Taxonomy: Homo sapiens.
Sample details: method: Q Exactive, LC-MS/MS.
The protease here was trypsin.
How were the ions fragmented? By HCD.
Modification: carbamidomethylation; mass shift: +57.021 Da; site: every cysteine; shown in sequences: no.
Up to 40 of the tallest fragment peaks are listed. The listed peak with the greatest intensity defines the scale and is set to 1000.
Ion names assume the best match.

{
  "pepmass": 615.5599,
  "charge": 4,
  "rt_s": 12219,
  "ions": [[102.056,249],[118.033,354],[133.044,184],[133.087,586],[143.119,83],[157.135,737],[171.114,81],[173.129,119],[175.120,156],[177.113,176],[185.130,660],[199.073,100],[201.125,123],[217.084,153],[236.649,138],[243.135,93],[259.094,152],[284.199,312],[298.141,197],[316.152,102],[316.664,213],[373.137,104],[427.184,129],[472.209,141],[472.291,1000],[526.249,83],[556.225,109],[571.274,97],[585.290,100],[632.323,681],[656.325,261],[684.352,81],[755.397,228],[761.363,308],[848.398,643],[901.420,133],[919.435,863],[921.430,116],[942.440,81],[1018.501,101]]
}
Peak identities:
102.056	Imm-E
133.044	Imm-C(cam)
143.119	int. VA-CO
157.135	a2
171.114	int. VA
173.129	int. TV-CO
175.120	y1
185.130	b2
199.073	int. DT-H2O
201.125	int. TV
217.084	int. DT
236.649	y4^2
243.135	int. IQ[Deamidated]
259.094	int. Q[Deamidated]E
284.199	b3
298.141	int. VDT-H2O
316.152	int. VDT
316.664	y5^2
373.137	int. AGDE
472.291	y4
632.323	y5
656.325	b7
755.397	b8
761.363	y6
848.398	y7
901.420	y8-H2O
919.435	y8
1018.501	y9
Candidate peptides:
#1 AIVAGDEVIQ[Deamidated]EVDTVASECPSLR, high
Modifications: deamidation on Q10
Calculated mass: 2458.1897 Da
Precursor mass error: +8.4 ppm
Bonds covered: 11 of 22
Measured neutral mass: 2458.210 Da
Order taken from the database: A1-I2, A4-E7, I9-T14, P20-L22